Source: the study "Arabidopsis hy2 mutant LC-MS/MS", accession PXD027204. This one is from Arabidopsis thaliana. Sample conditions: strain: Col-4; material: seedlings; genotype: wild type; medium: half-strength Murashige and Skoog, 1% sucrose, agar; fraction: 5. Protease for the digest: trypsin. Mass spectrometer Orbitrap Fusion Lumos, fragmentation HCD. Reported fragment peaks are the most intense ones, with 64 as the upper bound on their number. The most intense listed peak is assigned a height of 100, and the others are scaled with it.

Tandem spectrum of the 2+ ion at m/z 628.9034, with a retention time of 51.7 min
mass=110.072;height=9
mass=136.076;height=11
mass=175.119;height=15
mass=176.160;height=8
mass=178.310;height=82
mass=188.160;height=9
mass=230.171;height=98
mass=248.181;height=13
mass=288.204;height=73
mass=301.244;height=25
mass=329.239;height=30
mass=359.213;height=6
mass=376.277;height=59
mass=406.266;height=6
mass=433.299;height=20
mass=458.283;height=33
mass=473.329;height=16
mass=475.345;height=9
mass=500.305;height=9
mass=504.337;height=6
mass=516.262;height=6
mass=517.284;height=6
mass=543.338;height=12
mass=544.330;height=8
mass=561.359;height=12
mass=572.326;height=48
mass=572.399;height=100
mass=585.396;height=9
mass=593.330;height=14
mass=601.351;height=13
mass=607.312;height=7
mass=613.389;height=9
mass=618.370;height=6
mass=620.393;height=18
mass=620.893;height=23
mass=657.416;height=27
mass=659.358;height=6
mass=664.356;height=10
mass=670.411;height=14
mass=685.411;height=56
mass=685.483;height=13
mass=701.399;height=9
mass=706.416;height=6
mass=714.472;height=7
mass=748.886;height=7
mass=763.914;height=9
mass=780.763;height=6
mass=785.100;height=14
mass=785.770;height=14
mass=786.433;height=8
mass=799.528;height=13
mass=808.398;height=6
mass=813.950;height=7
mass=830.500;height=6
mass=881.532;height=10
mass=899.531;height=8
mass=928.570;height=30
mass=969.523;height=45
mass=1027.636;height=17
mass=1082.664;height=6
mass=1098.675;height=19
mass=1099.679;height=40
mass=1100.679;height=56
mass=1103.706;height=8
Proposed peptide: [TMT6plex]-VENLPVK[TMT6plex] (very strong, 99%)
PTMs: a TMT 6/10/11-plex tag on the N-terminus and a TMT 6/10/11-plex tag on K7 | Calculated mass: 1255.7906 Da | Share of listed intensity explained: 46% | Bond coverage: 6 of 6 | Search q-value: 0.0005
Annotation: 230.171: cleaved tag | 301.244: a1 | 329.239: b1 | 376.277: y1 | 458.283: b2 | 475.345: y2 | 544.330: a3 | 572.326: b3 | 572.399: y3 | 620.393: p-NH3 2+ | 620.893: p-NH3 2+ 13C | 657.416: a4 | 685.411: b4 | 685.483: y4 | 799.528: y5 | 881.532: b6 | 928.570: y6